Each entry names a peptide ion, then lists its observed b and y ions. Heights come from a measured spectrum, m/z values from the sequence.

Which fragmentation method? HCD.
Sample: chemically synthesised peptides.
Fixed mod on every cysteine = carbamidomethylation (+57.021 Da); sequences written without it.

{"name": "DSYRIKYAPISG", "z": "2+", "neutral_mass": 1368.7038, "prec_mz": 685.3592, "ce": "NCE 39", "mzs": [163.071, 203.066, 276.155, 366.130, 373.208, 444.245, 463.740, 499.259, 522.231, 547.785, 604.327, 607.309, 635.315, 763.410, 848.488, 926.473, 997.510, 1094.563, 1207.647], "intensities": [428, 127, 127, 48, 555, 95, 111, 285, 809, 270, 48, 254, 270, 714, 32, 507, 999, 32, 32], "ann": ["y2", "b2", "y3", "b3", "y4", "y5", "b7^2", "b8^2", "b4", "b9^2", "b10^2", "y6", "b5", "b6", "y8", "b7", "b8", "b9", "b10"]}

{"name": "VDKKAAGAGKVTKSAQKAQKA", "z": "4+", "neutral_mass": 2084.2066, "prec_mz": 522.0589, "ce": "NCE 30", "mzs": [218.150, 417.246, 448.937, 463.775, 472.616, 480.285, 491.623, 513.309, 515.302, 530.809, 538.981, 545.341, 556.997, 580.343, 581.679, 613.367, 623.362, 624.378, 662.720, 672.902, 673.399, 736.931, 772.449, 807.968], "intensities": [599, 200, 400, 200, 200, 200, 200, 999, 400, 400, 599, 200, 400, 799, 799, 200, 400, 599, 799, 400, 400, 400, 400, 200], "ann": ["y2", "y4", "y13^3", "b10^2", "y14^3", "y9^2", "y15^3", "b11^2", "y16^3", "y10^2", "y17^3", "y5", "b17^3", "y11^2", "y18^3", "b6", "b19^3", "y19^3", "y20^3", "y13^2", "y6", "y15^2", "y16^2", "y17^2"]}

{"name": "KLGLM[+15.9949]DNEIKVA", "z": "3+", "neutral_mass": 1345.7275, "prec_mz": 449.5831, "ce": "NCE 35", "mzs": [189.123, 242.186, 280.167, 299.208, 317.218, 412.292, 430.302, 459.223, 559.345, 673.388, 674.354, 788.415, 917.440, 1030.524], "intensities": [242, 484, 121, 121, 605, 999, 303, 30, 212, 30, 151, 121, 61, 61], "ann": ["y2", "b2", "b5^2", "b3", "y3", "b4", "y4", "b8^2", "y5", "y6", "b6", "y7", "b8", "b9"]}

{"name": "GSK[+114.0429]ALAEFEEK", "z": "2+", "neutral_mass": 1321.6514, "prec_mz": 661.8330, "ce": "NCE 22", "mzs": [147.113, 276.155, 387.199, 458.236, 552.266, 571.320, 589.806, 633.322, 642.357, 681.309, 752.346, 771.400, 865.430, 918.468, 936.467, 1047.510, 1176.553], "intensities": [120, 150, 579, 370, 210, 430, 729, 330, 190, 330, 779, 130, 699, 120, 999, 150, 190], "ann": ["y1", "y2", "b3", "b4", "y4", "b5", "y9^2", "y10^2", "b6", "y5", "y6", "b7", "y7", "b8", "y8", "b9", "b10"]}

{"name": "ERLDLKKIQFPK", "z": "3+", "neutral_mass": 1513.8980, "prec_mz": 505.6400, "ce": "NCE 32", "mzs": [147.113, 244.166, 286.151, 380.739, 391.234, 399.235, 442.272, 444.787, 498.814, 501.329, 514.262, 519.293, 562.843, 627.346, 632.377, 636.377, 684.904, 755.441, 760.472, 883.536, 888.567], "intensities": [110, 360, 30, 110, 130, 20, 160, 100, 60, 250, 999, 90, 70, 230, 330, 220, 30, 350, 400, 40, 30], "ann": ["y1", "y2", "b2", "y6^2", "y3", "b3", "b7^2", "y7^2", "b8^2", "y8^2", "b4", "y4", "b9^2", "b5", "y5", "b10^2", "b11^2", "b6", "y6", "b7", "y7"]}

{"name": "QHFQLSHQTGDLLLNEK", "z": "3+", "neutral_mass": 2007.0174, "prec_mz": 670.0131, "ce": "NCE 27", "mzs": [147.113, 266.125, 276.155, 390.198, 413.193, 439.717, 503.282, 503.746, 565.806, 616.366, 634.336, 640.294, 654.336, 677.852, 696.836, 729.451, 734.394, 741.368, 753.378, 798.423, 809.920, 844.477, 871.957, 878.427, 901.499, 931.463, 940.487, 1002.547, 1130.605, 1354.696], "intensities": [184, 169, 77, 215, 92, 154, 230, 15, 31, 108, 230, 77, 15, 261, 108, 184, 277, 77, 61, 246, 15, 61, 999, 46, 353, 15, 46, 507, 184, 31], "ann": ["y1", "b2", "y2", "y3", "b3", "b7^2", "y4", "b8^2", "y10^2", "y5", "y11^2", "b11^2", "b5", "y12^2", "b12^2", "y6", "y13^2", "b6", "b13^2", "y14^2", "b14^2", "y7", "y15^2", "b7", "y8", "b16^2", "y16^2", "y9", "y10", "y12"]}